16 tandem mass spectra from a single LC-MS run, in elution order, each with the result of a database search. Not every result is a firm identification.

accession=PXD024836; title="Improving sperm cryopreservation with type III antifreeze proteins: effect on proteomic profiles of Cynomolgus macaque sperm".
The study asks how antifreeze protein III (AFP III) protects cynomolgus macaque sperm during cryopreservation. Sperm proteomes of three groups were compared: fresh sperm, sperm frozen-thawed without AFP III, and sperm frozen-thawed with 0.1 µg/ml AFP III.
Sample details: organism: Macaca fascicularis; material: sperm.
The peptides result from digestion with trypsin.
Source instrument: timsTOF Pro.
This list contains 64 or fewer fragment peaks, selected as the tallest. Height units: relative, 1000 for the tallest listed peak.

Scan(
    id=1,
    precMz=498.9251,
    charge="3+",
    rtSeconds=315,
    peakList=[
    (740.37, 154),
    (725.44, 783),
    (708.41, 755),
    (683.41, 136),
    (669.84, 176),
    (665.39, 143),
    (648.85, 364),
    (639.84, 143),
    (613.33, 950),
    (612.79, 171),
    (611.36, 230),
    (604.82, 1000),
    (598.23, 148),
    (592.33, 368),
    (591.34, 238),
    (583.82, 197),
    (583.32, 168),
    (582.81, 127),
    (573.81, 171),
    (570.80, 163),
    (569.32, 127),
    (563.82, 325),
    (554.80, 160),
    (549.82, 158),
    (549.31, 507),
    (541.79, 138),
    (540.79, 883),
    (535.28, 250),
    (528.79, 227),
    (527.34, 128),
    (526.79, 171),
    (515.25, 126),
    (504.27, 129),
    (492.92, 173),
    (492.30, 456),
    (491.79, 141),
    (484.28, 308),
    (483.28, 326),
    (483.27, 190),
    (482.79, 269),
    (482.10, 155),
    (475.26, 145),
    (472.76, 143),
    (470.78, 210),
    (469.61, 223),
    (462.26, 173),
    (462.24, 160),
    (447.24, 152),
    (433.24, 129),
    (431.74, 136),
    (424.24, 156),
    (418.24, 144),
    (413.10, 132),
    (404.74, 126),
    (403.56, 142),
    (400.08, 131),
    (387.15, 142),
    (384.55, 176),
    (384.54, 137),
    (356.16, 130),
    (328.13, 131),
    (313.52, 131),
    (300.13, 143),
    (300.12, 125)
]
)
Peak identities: none
Proposed peptide: none found

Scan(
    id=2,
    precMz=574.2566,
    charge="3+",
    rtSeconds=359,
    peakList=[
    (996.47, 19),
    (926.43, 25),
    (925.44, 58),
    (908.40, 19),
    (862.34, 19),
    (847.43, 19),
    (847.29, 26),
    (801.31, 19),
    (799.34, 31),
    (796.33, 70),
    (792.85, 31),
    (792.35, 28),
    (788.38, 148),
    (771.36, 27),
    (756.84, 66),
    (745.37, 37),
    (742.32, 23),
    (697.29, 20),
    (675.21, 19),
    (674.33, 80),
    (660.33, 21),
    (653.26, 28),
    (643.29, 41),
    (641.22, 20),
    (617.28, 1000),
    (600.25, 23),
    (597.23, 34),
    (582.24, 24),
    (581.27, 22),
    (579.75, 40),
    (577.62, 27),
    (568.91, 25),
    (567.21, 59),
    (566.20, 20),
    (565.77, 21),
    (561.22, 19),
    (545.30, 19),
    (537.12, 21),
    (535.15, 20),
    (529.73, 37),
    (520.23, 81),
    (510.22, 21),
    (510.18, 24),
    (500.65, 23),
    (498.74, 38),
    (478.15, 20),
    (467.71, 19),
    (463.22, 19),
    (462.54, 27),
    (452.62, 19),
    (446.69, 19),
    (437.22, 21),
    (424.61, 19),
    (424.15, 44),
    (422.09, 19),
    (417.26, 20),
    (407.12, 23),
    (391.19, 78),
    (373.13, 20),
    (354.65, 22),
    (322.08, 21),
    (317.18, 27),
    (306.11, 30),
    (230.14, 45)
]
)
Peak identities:
545.30 → y4
674.33 → y5 +E
788.38 → y6 +N
925.44 → y7 +H
463.22 → y7^2
996.47 → y8 +A
498.74 → y8^2
756.84 → y12^2
792.35 → y13^2 +A
437.22 → b4
597.23 → b5 +C(cam)
796.33 → b7 +QA
653.26 → b11^2
771.36 → y6-17
908.40 → y7-17
306.11 → b3-18
354.65 → b6-17^2
792.85 → y13^2 13C
Proposed peptide: HADLC(cam)QAHNEELQR [high]
Modifications: carbamidomethylation on C5

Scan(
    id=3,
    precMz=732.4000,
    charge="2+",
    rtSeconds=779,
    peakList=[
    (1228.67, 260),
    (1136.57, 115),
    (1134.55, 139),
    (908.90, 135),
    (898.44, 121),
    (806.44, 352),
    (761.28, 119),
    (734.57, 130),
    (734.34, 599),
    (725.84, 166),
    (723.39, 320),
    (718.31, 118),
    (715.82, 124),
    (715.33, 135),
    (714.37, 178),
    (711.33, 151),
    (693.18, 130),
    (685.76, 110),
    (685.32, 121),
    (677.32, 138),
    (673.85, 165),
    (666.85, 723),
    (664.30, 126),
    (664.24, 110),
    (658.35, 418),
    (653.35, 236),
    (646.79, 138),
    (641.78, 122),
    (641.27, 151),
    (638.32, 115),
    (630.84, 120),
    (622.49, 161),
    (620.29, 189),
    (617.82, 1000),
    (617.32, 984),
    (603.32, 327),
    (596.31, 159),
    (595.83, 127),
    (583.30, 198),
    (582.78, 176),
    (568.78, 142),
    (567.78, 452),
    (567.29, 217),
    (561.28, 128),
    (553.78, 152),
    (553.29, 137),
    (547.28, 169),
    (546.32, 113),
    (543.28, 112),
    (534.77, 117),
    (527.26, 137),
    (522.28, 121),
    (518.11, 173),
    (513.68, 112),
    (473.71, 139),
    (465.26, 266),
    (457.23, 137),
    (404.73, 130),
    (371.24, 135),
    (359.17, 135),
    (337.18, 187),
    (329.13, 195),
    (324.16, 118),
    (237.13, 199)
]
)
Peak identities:
658.35 → y6
237.13 → b2 +VH
324.16 → b3 +S
596.31 → b6 +SGK
806.44 → b8 +PI
1134.55 → b11 +PAC(cam)
567.78 → b11^2
617.32 → b12^2 +V
666.85 → b13^2 +V
673.85 → y13-18^2
723.39 → parent-18^2
329.13 → int(PAC(cam))
359.17 → int(C(cam)VV)
527.26 → int(PAC(cam)VV)
617.82 → b12^2 13C
Proposed peptide: VHSSGKPIPAC(cam)VVL [medium]

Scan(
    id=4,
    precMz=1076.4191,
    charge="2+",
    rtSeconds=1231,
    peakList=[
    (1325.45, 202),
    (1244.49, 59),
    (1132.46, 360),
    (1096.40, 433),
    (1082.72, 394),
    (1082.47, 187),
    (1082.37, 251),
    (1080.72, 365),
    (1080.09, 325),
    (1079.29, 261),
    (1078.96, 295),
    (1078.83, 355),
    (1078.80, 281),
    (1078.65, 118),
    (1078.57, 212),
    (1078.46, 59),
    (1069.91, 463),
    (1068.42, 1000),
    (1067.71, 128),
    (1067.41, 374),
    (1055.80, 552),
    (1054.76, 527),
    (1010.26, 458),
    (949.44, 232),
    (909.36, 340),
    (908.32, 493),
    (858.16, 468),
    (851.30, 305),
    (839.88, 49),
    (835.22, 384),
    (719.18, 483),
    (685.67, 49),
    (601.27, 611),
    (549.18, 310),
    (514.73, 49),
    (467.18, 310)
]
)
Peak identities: none
Proposed peptide: not identified

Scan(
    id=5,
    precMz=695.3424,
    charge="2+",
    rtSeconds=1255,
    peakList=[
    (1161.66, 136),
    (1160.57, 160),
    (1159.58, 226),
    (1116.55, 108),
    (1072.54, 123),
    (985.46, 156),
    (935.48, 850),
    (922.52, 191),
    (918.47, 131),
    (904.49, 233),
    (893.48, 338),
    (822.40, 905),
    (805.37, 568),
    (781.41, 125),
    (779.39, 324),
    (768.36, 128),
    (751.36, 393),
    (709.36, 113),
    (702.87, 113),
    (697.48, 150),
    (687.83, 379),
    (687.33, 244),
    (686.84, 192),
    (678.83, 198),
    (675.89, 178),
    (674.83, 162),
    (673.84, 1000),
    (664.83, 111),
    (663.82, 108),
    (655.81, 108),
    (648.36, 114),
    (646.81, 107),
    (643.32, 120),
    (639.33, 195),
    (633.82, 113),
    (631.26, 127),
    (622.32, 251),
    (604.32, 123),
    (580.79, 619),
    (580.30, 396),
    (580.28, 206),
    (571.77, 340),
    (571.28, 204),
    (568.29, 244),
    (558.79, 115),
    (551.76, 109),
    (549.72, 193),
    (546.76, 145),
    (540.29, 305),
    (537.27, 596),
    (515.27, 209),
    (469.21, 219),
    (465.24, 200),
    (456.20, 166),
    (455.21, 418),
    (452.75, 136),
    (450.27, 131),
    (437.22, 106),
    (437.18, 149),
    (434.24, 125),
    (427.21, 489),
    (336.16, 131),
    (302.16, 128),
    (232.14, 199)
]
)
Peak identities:
622.32 → y4
751.36 → y5 +E
822.40 → y6 +A
935.48 → y7 +L
1072.54 → y8 +H
1159.58 → y9 +S
580.30 → y9^2
455.21 → b4
568.29 → b5 +L
639.33 → b6 +A
768.36 → b7 +E
604.32 → y4-18
805.37 → y6-17
918.47 → y7-17
571.28 → y9-18^2
571.77 → y9-17^2
427.21 → a4
540.29 → a5
686.84 → parent-17^2
Proposed peptide: MVSHLAEEFK(carb)R [fairly high]
Modifications: carbamylation on K10

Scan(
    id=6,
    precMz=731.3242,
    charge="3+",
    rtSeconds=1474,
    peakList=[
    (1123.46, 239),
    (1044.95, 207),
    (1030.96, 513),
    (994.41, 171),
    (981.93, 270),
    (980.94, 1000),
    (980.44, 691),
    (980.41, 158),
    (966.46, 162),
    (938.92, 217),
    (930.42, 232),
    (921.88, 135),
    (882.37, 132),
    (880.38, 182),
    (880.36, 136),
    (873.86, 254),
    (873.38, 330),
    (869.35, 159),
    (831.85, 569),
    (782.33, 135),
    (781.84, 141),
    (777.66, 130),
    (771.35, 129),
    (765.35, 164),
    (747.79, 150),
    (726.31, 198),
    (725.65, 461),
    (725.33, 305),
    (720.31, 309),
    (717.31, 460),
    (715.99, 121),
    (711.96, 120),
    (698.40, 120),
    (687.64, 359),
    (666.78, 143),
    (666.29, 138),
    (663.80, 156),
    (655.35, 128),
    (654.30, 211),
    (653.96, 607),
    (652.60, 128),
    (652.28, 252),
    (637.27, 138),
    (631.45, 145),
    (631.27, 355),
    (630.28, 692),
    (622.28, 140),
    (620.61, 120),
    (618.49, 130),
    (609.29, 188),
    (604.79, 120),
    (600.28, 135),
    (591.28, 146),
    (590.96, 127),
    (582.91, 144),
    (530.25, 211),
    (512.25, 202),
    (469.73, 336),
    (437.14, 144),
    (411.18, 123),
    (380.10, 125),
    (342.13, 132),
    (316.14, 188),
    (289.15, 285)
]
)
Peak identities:
289.15 → y2 +NR
630.28 → y5 +PED
717.31 → y6 +S
880.38 → y7 +Y
994.41 → y8 +N
1123.46 → y9 +E
831.85 → y14^2
882.37 → y15^2 +T
938.92 → y16^2 +L
980.44 → y17^2 +T(-h2o)
653.96 → y17^3
1030.96 → y18^2 +T
687.64 → y18^3
316.14 → b3 +MTT(-h2o)
530.25 → b5 +LT
781.84 → b14^2
873.38 → y15-18^2
873.86 → y15-17^2
512.25 → b5-18
609.29 → b6-18
725.33 → parent-18^3
725.65 → parent-17^3
342.13 → int(PED)
980.94 → y17^2 13C
Proposed peptide: MTT(-h2o)LTPAYHAENYSPEDNR [medium] / MTTLT(-h2o)PAYHAENYSPEDNR [very low]
Positional isomers that this scan does not fully resolve.

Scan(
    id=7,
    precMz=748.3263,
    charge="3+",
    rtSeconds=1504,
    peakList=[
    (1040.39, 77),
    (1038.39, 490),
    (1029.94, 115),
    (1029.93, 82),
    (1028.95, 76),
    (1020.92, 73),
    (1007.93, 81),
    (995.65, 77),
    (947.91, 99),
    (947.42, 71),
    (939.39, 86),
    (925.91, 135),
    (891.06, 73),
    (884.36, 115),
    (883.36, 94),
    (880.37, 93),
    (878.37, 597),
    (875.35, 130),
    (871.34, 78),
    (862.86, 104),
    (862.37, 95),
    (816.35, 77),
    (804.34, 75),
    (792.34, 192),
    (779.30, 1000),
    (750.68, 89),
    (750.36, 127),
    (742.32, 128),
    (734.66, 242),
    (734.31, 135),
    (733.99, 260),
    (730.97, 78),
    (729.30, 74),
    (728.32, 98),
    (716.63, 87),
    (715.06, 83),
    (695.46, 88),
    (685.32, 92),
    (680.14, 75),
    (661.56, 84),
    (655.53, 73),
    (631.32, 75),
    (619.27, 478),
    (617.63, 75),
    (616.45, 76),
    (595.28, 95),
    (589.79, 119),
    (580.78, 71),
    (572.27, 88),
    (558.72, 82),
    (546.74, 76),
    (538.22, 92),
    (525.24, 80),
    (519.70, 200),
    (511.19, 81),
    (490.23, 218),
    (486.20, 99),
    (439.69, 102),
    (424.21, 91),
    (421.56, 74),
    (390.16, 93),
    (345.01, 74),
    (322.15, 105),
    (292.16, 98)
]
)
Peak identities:
490.23 → y4
619.27 → y5 +E
779.30 → y6 +C(cam)
390.16 → y6^2
878.37 → y7 +V
439.69 → y7^2
1038.39 → y8 +C(cam)
519.70 → y8^2
883.36 → y14^2
947.42 → y15^2 +K
1028.95 → y16^2 +Y
792.34 → b6
546.74 → b8^2 +K(carb)E
511.19 → y8-17^2
538.22 → b8-17^2
804.34 → b12-17^2
322.15 → a2
742.32 → parent-18^3
292.16 → int(YK)
486.20 → int(PGC(cam)K(carb))
Proposed peptide: WYKPGC(cam)K(carb)ELC(cam)VC(cam)ESNNR [fairly high]
Modifications: carbamidomethylation on C6, carbamylation on K7, carbamidomethylation on C10 and carbamidomethylation on C12

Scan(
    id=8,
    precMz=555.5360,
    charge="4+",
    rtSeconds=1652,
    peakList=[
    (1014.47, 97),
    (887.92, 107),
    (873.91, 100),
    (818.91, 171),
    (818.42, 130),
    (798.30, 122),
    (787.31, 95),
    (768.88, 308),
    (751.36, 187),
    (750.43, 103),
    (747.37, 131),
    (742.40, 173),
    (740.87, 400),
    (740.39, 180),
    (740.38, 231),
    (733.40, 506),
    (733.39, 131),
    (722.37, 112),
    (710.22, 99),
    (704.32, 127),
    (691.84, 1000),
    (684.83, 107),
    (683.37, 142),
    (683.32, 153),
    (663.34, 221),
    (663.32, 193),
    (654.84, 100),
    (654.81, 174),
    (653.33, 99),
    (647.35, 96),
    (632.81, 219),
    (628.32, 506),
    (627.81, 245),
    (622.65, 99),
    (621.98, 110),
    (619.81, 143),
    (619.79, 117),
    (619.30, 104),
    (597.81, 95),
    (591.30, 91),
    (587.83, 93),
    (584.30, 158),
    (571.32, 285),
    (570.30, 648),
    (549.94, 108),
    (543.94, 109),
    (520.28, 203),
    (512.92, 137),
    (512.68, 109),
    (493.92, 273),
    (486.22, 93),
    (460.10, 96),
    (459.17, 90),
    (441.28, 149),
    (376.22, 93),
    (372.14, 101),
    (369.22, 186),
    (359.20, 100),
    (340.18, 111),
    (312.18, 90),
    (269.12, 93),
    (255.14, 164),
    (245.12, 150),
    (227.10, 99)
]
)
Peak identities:
369.22 → y3 +PPR
750.43 → y6 +PQR
570.30 → y9^2 +TC(cam)K
627.81 → y10^2 +D
663.34 → y11^2 +A
691.84 → y12^2 +G
740.38 → y13^2 +P
493.92 → y13^3
768.88 → y14^2 +G
512.92 → y14^3
818.42 → y15^2 +V
245.12 → b2 +FP
584.30 → b5 +LPE
683.37 → b6 +V
740.39 → b7 +G
255.14 → y2-17
733.40 → y6-17
619.30 → y10-17^2
654.81 → y11-17^2
683.32 → y12-17^2
722.37 → b7-18
227.10 → int(PE)
340.18 → int(LPE)
619.81 → y10-17^2 13C
818.91 → y15^2 13C
Proposed peptide: FPLPEVGPGADTC(cam)KPQRPPR [fairly high]
Modifications: carbamidomethylation on C13

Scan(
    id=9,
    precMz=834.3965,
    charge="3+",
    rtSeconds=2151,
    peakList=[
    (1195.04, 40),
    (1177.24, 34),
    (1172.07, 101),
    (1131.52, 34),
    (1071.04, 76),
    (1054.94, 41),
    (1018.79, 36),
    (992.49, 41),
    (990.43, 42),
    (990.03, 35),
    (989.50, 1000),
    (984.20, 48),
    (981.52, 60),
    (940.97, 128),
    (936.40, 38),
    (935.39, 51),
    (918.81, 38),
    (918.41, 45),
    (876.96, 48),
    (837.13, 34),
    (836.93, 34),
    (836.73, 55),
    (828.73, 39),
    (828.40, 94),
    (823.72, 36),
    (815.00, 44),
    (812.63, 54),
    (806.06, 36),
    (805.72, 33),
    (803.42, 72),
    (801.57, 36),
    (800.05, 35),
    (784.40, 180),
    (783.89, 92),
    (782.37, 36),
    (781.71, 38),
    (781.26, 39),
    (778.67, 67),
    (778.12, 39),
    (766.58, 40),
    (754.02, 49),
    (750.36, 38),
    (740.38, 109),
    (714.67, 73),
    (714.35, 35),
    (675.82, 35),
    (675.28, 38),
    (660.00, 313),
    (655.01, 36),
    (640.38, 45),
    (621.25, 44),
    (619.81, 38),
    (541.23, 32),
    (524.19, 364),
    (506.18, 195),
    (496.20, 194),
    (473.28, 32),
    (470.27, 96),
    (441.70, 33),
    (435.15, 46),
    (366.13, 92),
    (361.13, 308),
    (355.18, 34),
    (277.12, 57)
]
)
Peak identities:
470.27 → y4
640.38 → y6 +AV
803.42 → y7 +Y
619.81 → y12^2
740.38 → y14^2 +LQ
783.89 → y15^2 +S
876.96 → y17^2 +SV
940.97 → y18^2 +Q
989.50 → y19^2 +P
1071.04 → y20^2 +Y
1172.07 → y22^2 +SD
781.71 → y22^3
361.13 → b4
524.19 → b5 +Y
621.25 → b6 +P
935.39 → b9 +QSV
506.18 → b5-18
496.20 → a5
828.40 → parent-18^3
828.73 → parent-17^3
366.13 → int(SDY)
Proposed peptide: SASDYPQSVSLQSGPGHYAVPTPR [fairly high]
Modifications: none

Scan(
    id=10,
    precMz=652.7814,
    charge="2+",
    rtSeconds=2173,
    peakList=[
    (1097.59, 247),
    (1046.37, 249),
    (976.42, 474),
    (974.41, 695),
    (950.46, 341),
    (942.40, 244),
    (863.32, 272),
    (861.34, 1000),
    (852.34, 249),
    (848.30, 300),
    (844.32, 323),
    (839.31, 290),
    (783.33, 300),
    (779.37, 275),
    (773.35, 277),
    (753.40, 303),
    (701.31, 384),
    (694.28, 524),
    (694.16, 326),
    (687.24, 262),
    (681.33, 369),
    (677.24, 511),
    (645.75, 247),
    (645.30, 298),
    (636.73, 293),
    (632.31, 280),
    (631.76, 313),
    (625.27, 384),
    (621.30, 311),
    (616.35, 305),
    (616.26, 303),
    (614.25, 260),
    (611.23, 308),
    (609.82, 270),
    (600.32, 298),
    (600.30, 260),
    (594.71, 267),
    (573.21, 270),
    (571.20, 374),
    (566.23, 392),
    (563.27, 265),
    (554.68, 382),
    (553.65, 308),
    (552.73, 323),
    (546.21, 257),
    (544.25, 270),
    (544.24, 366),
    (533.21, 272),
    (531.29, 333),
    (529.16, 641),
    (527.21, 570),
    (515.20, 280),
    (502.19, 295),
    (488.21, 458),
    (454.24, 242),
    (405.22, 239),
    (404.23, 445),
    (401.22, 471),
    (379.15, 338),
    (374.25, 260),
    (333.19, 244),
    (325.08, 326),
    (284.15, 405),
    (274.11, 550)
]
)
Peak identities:
333.19 → y2 +WK
404.23 → y3 +A
701.31 → y5 +C(cam)H
861.34 → y6 +C(cam)
974.41 → y7 +L
544.25 → y8^2 +I
844.32 → y6-17
Proposed peptide: GC(cam)ILC(cam)C(cam)HAWK [high]
Modifications: carbamidomethylation on C2, carbamidomethylation on C5 and carbamidomethylation on C6

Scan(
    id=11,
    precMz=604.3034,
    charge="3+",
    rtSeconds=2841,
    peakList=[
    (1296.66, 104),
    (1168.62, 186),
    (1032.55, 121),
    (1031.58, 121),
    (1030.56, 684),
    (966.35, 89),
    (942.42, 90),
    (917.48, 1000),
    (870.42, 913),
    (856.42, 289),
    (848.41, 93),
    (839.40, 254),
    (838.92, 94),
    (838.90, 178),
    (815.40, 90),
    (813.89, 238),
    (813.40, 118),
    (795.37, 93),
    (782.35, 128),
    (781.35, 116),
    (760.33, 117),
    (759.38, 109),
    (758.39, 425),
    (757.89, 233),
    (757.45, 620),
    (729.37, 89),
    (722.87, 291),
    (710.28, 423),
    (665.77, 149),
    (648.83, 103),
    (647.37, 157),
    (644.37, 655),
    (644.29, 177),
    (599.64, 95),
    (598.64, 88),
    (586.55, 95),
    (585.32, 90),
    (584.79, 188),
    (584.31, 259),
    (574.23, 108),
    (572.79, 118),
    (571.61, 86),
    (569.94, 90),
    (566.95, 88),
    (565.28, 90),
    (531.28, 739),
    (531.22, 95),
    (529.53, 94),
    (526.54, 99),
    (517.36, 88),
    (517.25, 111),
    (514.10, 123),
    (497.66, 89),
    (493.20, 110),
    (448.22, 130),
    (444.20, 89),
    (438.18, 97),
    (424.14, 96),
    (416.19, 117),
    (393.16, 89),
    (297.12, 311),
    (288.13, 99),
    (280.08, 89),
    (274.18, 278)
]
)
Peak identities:
274.18 → y2 +VR
531.28 → y4 +QE
644.37 → y5 +L
757.45 → y6 +L
917.48 → y7 +C(cam)
1030.56 → y8 +L
584.31 → y9^2 +H
1296.66 → y10 +E
648.83 → y10^2
757.89 → y12^2 +AF
856.42 → y14^2 +S(-h2o)Q
644.29 → b6
781.35 → b7 +H
813.40 → y13-17^2
416.19 → int(S(-h2o)QAF)
758.39 → y12^2 13C
Proposed peptide: VS(-h2o)QAFEHLC(cam)LLQEVR [fairly high]
Modifications: dehydration on S2 and carbamidomethylation on C9

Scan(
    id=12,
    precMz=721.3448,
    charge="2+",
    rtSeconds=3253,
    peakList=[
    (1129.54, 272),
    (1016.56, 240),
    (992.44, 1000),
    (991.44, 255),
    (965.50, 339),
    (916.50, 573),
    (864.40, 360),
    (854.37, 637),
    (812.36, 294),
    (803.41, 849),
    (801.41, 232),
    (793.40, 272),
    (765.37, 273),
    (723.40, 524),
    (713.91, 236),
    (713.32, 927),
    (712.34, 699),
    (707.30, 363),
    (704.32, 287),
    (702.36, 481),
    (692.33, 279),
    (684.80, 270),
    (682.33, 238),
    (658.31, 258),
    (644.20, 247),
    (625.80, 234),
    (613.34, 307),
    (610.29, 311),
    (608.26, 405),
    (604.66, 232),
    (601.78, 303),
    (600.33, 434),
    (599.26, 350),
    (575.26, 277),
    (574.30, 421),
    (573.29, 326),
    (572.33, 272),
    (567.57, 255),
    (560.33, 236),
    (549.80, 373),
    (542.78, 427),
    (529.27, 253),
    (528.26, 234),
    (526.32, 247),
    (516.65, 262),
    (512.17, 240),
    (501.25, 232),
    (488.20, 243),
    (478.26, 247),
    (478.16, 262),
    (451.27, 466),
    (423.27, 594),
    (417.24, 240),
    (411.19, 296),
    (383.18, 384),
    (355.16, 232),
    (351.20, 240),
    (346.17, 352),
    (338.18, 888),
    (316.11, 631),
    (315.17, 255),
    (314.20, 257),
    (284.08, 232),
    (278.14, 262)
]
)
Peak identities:
338.18 → y2 +YR
854.37 → y7
608.26 → y10^2 +SHH
314.20 → b3 +LLS
451.27 → b4 +H
702.36 → b6 +HN
599.26 → y10-18^2
423.27 → a4
712.34 → parent-18^2
Proposed peptide: LLSHHNVMGDYR [high]
Modifications: none

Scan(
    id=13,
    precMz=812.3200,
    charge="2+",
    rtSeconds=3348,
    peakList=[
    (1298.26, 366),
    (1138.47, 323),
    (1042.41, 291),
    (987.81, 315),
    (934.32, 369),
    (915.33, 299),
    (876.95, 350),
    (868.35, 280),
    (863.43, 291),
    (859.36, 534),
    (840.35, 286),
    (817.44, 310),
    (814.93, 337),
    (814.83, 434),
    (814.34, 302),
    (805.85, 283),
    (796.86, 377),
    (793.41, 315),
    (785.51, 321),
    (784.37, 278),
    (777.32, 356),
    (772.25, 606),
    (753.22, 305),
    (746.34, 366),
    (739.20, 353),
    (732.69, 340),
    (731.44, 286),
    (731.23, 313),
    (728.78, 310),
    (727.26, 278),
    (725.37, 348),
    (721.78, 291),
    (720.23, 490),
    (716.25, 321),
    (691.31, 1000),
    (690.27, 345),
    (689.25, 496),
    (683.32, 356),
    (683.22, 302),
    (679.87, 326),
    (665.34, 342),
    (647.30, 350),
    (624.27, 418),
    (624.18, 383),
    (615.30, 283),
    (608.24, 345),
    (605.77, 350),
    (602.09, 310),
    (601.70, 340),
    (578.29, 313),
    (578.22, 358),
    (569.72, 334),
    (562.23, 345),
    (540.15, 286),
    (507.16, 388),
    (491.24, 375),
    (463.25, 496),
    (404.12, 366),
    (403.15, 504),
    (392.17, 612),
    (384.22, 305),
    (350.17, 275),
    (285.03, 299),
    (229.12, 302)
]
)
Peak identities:
624.27 → y5
915.33 → y7 +MC(cam)
229.12 → b2 +LD
491.24 → b4 +YV
578.29 → b5 +S
840.35 → b7 +MM
691.31 → b6-18
463.25 → a4
Proposed peptide: LDYVSMMC(cam)NEQAY [medium]

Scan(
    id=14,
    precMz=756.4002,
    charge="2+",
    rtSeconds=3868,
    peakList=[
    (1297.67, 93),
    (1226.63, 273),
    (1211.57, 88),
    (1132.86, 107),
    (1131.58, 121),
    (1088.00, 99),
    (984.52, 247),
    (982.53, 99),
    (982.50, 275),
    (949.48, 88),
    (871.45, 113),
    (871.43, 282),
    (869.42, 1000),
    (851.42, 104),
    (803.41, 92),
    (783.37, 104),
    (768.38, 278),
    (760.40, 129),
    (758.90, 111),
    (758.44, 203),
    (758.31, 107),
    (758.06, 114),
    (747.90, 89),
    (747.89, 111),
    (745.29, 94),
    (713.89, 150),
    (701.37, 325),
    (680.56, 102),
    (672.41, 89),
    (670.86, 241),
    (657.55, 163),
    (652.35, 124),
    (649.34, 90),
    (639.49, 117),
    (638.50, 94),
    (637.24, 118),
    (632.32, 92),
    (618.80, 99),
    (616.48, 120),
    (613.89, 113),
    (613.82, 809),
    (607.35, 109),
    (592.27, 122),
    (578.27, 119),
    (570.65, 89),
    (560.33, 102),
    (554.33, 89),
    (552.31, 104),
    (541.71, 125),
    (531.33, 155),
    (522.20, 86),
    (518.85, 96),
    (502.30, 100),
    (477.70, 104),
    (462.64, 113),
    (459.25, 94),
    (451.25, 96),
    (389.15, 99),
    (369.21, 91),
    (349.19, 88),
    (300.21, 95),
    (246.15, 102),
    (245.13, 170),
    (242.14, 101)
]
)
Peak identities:
552.31 → y4
768.38 → y6 +TD
869.42 → y7 +T
982.50 → y8 +L
1226.63 → y10 +PF
613.82 → y10^2
649.34 → y5-18
851.42 → y7-18
747.90 → parent-17^2
Proposed peptide: ATIPFLTTDLTYR [fairly high]
Modifications: none

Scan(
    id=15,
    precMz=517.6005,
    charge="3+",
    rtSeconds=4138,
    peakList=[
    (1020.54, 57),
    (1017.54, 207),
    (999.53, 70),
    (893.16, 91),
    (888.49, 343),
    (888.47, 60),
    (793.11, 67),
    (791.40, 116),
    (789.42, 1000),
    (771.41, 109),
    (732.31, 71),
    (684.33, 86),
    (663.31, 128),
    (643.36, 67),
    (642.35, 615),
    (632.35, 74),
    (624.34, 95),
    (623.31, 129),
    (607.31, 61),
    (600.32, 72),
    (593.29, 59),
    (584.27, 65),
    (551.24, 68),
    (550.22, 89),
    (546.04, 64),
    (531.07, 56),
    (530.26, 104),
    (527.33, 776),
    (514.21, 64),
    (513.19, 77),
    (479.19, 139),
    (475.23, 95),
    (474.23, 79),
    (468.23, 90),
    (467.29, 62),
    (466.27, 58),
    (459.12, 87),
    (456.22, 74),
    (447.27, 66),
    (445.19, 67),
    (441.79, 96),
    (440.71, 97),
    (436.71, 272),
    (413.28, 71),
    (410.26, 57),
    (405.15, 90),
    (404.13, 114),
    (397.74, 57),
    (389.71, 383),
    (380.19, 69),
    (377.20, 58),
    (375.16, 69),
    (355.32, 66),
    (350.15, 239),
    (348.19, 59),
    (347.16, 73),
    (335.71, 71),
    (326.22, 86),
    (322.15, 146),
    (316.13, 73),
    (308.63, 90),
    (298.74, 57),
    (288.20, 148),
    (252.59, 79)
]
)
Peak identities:
288.20 → y2 +IR
527.33 → y5 +GT(-h2o)V
642.35 → y6 +D
789.42 → y7 +F
888.49 → y8 +V
1017.54 → y9 +E
348.19 → b3 +IAY
663.31 → b5 +WE
624.34 → y6-18
771.41 → y7-18
593.29 → y10-18^2
316.13 → int(WE)
322.15 → int(YW-28)
350.15 → int(YW)
550.22 → int(AYWE)
Proposed peptide: IAYWEVFDGT(-h2o)VIR [fairly high]
Modifications: dehydration on T10

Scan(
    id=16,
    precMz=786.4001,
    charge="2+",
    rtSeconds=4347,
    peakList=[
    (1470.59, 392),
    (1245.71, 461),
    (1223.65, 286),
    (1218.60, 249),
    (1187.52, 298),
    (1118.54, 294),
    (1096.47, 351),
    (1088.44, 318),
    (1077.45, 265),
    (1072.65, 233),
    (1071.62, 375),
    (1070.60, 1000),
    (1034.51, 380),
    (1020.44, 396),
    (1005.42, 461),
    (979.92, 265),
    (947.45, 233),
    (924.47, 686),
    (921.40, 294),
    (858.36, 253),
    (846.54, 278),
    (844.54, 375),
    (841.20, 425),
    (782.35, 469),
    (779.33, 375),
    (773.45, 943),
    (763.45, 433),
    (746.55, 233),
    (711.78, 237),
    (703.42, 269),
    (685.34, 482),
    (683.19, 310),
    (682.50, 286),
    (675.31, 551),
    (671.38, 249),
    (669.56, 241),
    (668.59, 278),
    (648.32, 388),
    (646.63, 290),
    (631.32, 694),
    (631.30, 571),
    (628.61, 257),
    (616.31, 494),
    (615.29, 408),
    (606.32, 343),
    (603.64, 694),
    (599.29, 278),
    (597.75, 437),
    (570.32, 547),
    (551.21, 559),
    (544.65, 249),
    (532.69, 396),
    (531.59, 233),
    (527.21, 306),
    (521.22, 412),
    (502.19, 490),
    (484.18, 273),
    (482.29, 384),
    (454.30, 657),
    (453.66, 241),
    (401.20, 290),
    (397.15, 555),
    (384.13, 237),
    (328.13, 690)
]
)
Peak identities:
454.30 → y4
773.45 → y7 +AFT
1070.60 → y10 +PSL
328.13 → b3 +C(pyrocam)AL
502.19 → b5 +SS
1118.54 → b11
570.32 → y11-18^2
397.15 → b4-18
484.18 → b5-18
Proposed peptide: C(pyrocam)ALSSPSLAFTPPIK [low]